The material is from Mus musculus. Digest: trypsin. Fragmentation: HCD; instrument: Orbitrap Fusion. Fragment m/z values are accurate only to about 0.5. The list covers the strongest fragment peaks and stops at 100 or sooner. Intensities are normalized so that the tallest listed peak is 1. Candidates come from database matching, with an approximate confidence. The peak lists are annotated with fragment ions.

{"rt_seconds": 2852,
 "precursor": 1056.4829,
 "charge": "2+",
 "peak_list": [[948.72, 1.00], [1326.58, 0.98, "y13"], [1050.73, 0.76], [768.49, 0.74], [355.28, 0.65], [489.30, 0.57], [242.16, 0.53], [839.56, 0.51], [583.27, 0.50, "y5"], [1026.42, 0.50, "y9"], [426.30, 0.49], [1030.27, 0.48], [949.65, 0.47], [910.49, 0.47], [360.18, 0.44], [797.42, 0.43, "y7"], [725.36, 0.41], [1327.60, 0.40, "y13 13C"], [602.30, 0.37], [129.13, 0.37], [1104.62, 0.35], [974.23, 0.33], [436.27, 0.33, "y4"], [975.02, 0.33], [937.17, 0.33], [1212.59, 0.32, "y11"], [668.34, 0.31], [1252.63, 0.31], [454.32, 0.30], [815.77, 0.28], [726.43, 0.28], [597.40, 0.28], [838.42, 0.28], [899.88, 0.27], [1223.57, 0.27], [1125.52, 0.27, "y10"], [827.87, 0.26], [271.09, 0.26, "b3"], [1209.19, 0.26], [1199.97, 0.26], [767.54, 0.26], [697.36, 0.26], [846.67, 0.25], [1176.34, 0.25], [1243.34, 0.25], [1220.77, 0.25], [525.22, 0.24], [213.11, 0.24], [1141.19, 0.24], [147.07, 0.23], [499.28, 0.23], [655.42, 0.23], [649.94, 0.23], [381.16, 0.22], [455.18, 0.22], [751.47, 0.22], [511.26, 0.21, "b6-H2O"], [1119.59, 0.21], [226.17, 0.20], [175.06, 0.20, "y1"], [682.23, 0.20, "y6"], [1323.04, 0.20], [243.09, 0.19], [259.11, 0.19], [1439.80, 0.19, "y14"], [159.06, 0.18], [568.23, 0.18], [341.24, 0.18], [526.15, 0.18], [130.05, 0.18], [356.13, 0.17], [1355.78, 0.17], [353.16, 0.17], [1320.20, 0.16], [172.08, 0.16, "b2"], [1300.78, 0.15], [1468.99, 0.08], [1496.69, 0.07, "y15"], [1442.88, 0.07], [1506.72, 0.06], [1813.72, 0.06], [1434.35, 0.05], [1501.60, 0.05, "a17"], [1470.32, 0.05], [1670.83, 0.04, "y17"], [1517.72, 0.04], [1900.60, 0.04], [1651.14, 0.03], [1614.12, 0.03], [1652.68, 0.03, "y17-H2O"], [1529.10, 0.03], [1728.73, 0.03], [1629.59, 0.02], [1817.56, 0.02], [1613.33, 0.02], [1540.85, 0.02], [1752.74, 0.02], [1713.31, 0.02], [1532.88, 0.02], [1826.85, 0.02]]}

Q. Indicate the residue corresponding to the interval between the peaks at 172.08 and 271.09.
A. A residue mass of 99.07, that of valine (V), matches the observed gap of 99.01.

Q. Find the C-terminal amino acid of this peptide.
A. R (arginine).

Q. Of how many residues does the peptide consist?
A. 22 residues long.

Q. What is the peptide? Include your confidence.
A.
- NGVGNSSGLGGSVNDDVFSSSR, probability 0.99

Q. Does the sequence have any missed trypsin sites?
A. No.

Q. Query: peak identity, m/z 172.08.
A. Assignment for m/z 172.08: b2, i.e. the first 2 residues (NG), charge 1+.